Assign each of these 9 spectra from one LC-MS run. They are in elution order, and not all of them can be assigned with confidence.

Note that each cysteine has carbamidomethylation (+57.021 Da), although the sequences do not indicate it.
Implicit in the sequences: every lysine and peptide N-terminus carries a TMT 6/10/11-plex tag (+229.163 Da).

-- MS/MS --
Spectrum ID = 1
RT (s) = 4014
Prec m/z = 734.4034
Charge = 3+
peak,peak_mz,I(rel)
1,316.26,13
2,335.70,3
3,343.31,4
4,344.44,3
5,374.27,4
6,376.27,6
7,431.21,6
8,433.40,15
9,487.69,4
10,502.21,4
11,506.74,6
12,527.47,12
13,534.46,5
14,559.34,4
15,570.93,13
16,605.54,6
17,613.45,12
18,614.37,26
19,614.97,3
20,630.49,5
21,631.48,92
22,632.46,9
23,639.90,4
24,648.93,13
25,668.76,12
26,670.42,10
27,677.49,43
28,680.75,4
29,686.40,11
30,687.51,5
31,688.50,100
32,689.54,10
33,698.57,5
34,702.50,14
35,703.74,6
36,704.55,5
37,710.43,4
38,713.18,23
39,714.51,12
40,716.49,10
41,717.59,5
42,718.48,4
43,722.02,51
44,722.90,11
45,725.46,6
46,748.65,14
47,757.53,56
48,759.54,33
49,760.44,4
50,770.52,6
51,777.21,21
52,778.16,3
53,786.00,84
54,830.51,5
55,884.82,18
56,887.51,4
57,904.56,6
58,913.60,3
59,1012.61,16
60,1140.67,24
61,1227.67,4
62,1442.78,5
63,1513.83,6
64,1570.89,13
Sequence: LALS[+27.9949]QNQQSSGAAGPTGK, probability 85%
Modified residues: formylation on S4; Monoisotopic mass: 2200.1854 Da; Matched intensity: 83%; From protein: Luc7-like protein 3 (LUC7L3, O95232); Protein's organism: Homo sapiens
Annotated peaks:
376.27 y1
433.40 y2
534.46 y3
631.48 y4
316.26 y4 2+
688.50 y5
759.54 y6
830.51 y7
887.51 y8
716.49 y13 2+
343.31 b1
527.47 b3
770.52 b5
1012.61 b7
1140.67 b8
570.93 b8 2+
1227.67 b9
686.40 b11 2+
1442.78 b12
722.02 b12 2+
1513.83 b13
757.53 b13 2+
1570.89 b14
786.00 b14 2+
913.60 b17 2+
613.45 y4-H2O
670.42 y5-H2O
605.54 b9-H2O 2+
648.93 b10-H2O 2+
677.49 b11-H2O 2+
713.18 b12-H2O 2+
748.65 b13-H2O 2+
777.21 b14-H2O 2+
904.56 b17-H2O 2+
614.37 b9 2+ or y4-NH3
632.46 y4 isotope
689.54 y5 isotope
760.44 y6 isotope

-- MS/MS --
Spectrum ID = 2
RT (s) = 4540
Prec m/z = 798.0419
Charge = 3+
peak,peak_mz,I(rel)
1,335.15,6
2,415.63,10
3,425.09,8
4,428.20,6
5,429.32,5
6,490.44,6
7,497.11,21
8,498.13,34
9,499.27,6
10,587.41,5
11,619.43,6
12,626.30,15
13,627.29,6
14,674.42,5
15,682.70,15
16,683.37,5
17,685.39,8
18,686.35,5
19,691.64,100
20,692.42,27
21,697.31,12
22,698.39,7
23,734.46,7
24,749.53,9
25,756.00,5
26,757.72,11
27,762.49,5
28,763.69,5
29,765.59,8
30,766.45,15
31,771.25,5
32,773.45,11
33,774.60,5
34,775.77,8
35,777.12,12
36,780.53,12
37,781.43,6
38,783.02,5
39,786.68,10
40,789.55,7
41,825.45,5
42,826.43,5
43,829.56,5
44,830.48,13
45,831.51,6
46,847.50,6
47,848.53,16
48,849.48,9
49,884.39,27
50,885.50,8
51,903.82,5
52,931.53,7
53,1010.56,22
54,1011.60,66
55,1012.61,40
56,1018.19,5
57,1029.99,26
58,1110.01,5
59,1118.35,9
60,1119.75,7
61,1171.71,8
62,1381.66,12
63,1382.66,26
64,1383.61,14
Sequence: FIQQTYPSGGEEQ[+0.9840]AQYCR, probability 50%; FIQ[+0.9840]QTYPSGGEEQAQYCR, probability 25%
Positional isomers that this scan does not fully resolve.
Annotated peaks (top candidate):
335.15 y2
498.13 y3
626.30 y4
697.31 y5
826.43 y6
1382.66 y12
691.64 y12 2+
773.45 y13 2+
490.44 b2
847.50 b5
1010.56 b6
848.53 b13 2+
884.39 b14 2+
829.56 b5-H2O
830.48 b5-NH3
499.27 y3 isotope
627.29 y4 isotope
698.39 y5 isotope
831.51 b5-NH3 isotope
1383.61 y12 isotope

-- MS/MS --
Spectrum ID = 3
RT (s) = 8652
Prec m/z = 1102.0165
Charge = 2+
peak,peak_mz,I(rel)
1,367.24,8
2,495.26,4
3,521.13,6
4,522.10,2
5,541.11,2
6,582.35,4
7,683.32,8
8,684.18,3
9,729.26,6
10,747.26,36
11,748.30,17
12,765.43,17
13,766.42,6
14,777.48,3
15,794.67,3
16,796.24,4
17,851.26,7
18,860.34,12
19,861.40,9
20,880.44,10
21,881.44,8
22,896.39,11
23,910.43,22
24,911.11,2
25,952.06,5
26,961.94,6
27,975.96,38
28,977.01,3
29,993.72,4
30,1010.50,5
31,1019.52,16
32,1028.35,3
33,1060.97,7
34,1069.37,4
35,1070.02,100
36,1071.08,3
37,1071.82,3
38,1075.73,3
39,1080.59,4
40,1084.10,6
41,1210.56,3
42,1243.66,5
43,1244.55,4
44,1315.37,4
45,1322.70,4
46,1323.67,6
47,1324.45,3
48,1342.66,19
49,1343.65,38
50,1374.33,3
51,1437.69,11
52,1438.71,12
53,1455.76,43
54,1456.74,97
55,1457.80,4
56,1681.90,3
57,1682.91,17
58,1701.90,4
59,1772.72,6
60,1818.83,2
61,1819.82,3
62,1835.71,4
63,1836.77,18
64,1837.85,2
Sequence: HPWDDISYVLPEHMSM[+15.9949] with an M+1 precursor, probability 75%; HPWDDISYVLPEHM[+15.9949]SM with an M+1 precursor, probability 25%
Positional isomers that this scan does not fully resolve.
From protein: ATP-citrate synthase (ACLY, P53396); Protein's organism: Homo sapiens
Annotated peaks (top candidate):
521.13 y4
747.26 y6
860.34 y7
1322.70 y11
1437.69 y12
1835.71 y15
367.24 b1
765.43 b4
880.44 b5
1080.59 b7
1243.66 b8
1342.66 b9
1455.76 b10
1681.90 b12
1818.83 b13
910.43 b13 2+
975.96 b14 2+
729.26 y6-H2O
1438.71 b10-NH3
522.10 y4 isotope
748.30 y6 isotope
766.42 b4 isotope
1244.55 b8 isotope
1819.82 b13 isotope

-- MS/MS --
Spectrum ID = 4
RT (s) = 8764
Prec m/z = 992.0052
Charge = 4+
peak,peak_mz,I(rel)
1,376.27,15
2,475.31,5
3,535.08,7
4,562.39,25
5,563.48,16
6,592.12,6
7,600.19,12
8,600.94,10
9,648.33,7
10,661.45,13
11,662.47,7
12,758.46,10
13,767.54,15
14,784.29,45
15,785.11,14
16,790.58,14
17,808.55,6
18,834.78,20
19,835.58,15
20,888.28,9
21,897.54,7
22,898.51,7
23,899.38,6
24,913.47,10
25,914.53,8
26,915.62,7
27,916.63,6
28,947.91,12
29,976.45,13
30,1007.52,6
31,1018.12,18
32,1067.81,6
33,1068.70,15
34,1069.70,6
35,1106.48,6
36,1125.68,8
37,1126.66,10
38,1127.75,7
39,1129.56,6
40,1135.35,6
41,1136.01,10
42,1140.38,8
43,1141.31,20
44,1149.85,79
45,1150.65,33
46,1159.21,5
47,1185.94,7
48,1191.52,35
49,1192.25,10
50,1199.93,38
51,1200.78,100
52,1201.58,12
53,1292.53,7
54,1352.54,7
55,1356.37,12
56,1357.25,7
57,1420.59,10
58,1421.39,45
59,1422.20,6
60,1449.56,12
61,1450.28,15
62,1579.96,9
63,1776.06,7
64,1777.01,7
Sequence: GLVEPVNVVDN[+0.9840]GDGTHTVTYTPSQEGPYM[+15.9949]VSVK, probability 60%; GLVEPVN[+0.9840]VVDNGDGTHTVTYTPSQEGPYM[+15.9949]VSVK, probability 20%; GLVEPVNVVDNGDGTHTVTYTPSQ[+0.9840]EGPYM[+15.9949]VSVK, probability 10%
Positional isomers that this scan does not fully resolve.
From protein: Filamin-B (FLNB, O75369); Protein's organism: Homo sapiens
Annotated peaks (top candidate):
376.27 y1
475.31 y2
562.39 y3
661.45 y4
808.55 y5
1068.70 y7
535.08 y7 2+
1125.68 y8
784.29 y12 2+
834.78 y13 2+
1135.35 y18 2+
1185.94 y19 2+
1149.85 b20 2+
1199.93 b21 2+
1292.53 b23 2+
1356.37 b24 2+
1420.59 b25 2+
1449.56 b26 2+
790.58 y5-H2O
1191.52 b21-H2O 2+ or b21-NH3 2+
662.47 y4 isotope
1069.70 y7 isotope

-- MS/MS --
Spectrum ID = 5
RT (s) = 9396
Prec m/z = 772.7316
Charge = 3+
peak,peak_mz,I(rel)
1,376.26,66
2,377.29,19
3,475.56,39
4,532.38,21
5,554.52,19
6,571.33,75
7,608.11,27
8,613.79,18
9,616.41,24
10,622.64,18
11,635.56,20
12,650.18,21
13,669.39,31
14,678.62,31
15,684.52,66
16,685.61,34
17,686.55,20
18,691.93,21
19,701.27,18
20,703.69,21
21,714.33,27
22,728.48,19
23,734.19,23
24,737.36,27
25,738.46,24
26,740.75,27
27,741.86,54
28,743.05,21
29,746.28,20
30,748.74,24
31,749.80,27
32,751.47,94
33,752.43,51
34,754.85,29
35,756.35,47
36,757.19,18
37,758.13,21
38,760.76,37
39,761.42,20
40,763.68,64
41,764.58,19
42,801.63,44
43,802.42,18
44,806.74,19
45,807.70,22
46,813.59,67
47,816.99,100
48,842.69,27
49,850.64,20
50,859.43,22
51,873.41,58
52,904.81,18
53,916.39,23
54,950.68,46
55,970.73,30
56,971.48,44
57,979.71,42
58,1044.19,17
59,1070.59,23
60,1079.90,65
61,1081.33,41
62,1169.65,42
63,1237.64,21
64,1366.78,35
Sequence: MALAFSEQ[+0.9840]EEHELPVLSR, probability 95%
Modified residues: deamidation on Q8; Monoisotopic mass: 2315.1670 Da; Matched intensity: 40%; From protein: SAM and SH3 domain-containing protein 3 (SASH3, O75995); Protein's organism: Homo sapiens
Annotated peaks:
571.33 y5
684.52 y6
813.59 y7
950.68 y8
1079.90 y9
669.39 y11 2+
734.19 y12 2+
616.41 b4
763.68 b5
850.64 b6
979.71 b7
1237.64 b9
1366.78 b10
816.99 b12 2+
873.41 b13 2+
971.48 b15 2+
554.52 y5-NH3
685.61 y6 isotope
764.58 b5 isotope

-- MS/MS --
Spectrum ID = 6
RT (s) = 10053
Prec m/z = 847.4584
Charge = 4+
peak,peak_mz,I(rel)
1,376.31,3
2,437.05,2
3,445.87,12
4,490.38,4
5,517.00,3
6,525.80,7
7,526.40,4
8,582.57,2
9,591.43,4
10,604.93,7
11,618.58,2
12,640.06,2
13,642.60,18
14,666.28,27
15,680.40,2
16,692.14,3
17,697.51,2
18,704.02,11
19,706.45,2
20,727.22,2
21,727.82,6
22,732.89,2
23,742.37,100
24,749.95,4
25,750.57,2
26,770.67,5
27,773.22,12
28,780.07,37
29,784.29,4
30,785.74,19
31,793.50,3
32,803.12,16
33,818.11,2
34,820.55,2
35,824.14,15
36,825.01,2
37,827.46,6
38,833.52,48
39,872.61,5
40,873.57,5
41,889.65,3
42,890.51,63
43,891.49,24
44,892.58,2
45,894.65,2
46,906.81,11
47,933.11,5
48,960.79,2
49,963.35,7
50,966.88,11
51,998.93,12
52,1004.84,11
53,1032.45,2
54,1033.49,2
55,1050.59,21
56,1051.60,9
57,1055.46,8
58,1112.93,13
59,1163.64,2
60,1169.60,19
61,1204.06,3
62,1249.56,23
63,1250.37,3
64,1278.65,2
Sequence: QVASHVGLHSAS[+27.9949]IPGILALDLCPSDTNK, probability 30%; QVASHVGLHS[+27.9949]ASIPGILALDLCPSDTNK, probability 30%; QVAS[+27.9949]HVGLHSASIPGILALDLCPSDTNK, probability 20%
Positional isomers that this scan does not fully resolve.
From protein: Pre-mRNA-processing factor 19 (PRPF19, Q9UMS4); Protein's organism: Homo sapiens
Annotated peaks (top candidate):
376.31 y1
490.38 y2
591.43 y3
706.45 y4
793.50 y5
890.51 y6
1050.59 y7
525.80 y7 2+
1163.64 y8
1278.65 y9
773.22 b13 2+
906.81 b16 2+
642.60 b17 3+
666.28 b18 3+
704.02 b19 3+
1112.93 b20 2+
742.37 b20 3+
1169.60 b21 2+
780.07 b21 3+
1249.56 b22 2+
966.88 b26 3+
445.87 y6 2+ or b7-H2O 2+
833.52 b6-H2O or b22 3+
1004.84 b27 3+ or y27-H2O 3+
1051.60 y7 isotope

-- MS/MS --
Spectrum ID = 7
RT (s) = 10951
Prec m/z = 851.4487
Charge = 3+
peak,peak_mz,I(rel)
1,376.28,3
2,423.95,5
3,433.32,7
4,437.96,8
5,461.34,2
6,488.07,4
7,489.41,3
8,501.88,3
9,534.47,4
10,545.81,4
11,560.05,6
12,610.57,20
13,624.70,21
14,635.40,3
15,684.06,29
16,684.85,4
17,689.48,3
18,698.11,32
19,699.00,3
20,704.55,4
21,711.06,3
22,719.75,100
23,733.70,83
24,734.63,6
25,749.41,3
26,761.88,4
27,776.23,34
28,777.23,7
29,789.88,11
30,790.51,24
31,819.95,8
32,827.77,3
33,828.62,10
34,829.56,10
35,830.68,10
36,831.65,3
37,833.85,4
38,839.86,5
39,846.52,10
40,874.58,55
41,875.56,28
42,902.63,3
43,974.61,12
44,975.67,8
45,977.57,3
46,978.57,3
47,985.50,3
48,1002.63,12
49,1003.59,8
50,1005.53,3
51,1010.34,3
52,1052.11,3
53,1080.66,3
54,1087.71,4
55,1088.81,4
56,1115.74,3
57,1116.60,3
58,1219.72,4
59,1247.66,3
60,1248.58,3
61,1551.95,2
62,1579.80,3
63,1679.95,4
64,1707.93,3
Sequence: no confident match

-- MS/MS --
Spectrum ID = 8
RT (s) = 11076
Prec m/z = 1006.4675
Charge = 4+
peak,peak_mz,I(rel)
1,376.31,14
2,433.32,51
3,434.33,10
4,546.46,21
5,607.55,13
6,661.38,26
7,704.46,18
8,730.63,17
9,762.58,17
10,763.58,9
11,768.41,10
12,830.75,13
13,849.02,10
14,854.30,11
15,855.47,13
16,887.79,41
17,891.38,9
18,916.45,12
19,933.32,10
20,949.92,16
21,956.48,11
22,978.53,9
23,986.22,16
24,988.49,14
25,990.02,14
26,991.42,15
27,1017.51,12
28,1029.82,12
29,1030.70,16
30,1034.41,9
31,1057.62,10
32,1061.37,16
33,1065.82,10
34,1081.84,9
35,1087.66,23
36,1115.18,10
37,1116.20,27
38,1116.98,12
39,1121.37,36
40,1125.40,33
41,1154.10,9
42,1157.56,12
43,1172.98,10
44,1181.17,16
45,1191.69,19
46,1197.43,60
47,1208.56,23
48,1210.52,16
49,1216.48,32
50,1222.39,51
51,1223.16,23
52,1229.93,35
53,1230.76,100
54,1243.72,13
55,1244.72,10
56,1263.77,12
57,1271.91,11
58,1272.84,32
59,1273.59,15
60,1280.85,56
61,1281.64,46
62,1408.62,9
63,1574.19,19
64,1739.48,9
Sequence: GADHSSAPPADGDDEEMM[+15.9949]ATEVTPSAMAELTDLGK with an M+2 precursor, probability 65%; GADHSSAPPADGDDEEM[+15.9949]MATEVTPSAMAELTDLGK with an M+2 precursor, probability 15%; GADHSSAPPADGDDEEMMATEVTPSAM[+15.9949]AELTDLGK with an M+2 precursor, probability 5%
Positional isomers that this scan does not fully resolve.
From protein: Exportin-5 (XPO5, Q9HAV4); Protein's organism: Homo sapiens
Annotated peaks (top candidate):
376.31 y1
433.32 y2
546.46 y3
661.38 y4
762.58 y5
1121.37 y19 2+
855.47 b7
704.46 b13 2+
956.48 b17 2+
1029.82 b18 2+
1065.82 b19 2+
1116.20 b20 2+
1229.93 b22 2+
1280.85 b23 2+
1057.62 y8-H2O
434.33 y2 isotope
763.58 y5 isotope

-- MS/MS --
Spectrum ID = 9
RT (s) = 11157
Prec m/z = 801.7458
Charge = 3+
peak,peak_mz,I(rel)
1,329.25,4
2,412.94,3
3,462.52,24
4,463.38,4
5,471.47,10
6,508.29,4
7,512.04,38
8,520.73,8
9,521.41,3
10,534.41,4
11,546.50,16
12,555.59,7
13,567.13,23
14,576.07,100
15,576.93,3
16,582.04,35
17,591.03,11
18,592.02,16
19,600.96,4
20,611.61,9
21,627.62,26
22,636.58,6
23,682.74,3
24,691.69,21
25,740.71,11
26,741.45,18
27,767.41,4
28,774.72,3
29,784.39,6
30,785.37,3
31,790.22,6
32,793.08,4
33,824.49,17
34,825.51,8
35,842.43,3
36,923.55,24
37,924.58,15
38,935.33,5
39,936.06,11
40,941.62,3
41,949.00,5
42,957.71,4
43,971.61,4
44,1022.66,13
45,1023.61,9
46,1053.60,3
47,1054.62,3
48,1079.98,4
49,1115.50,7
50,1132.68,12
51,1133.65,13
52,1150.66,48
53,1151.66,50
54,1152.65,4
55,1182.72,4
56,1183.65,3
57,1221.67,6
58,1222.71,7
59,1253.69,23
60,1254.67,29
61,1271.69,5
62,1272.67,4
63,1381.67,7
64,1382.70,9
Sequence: VPAD[-18.0106]TEVVCAPPTAYIDFAR, probability 15%; VPADT[-18.0106]EVVCAPPTAYIDFAR, probability 15%; VPADTE[-18.0106]VVCAPPTAYIDFAR, probability 5%
Positional isomers that this scan does not fully resolve.
Annotated peaks (top candidate):
508.29 y4
784.39 y6
1053.60 y9
1150.66 y10
576.07 y10 2+
1221.67 y11
611.61 y11 2+
1381.67 y12
691.69 y12 2+
740.71 y13 2+
329.25 b1
824.49 b6
923.55 b7
462.52 b7 2+
1022.66 b8
512.04 b8 2+
1182.72 b9
592.02 b9 2+
1253.69 b10
627.62 b10 2+
767.41 y6-NH3
1133.65 y10-NH3
785.37 y6 isotope
825.51 b6 isotope
924.58 b7 isotope
1023.61 b8 isotope
1183.65 b9 isotope

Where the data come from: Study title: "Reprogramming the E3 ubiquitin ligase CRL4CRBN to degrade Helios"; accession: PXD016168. Organism(s): Homo sapiens. Enzyme used for proteolysis: trypsin. How were the spectra acquired? On Orbitrap Fusion Lumos, using CID. Expect fragment mass errors of up to 0.5 m/z.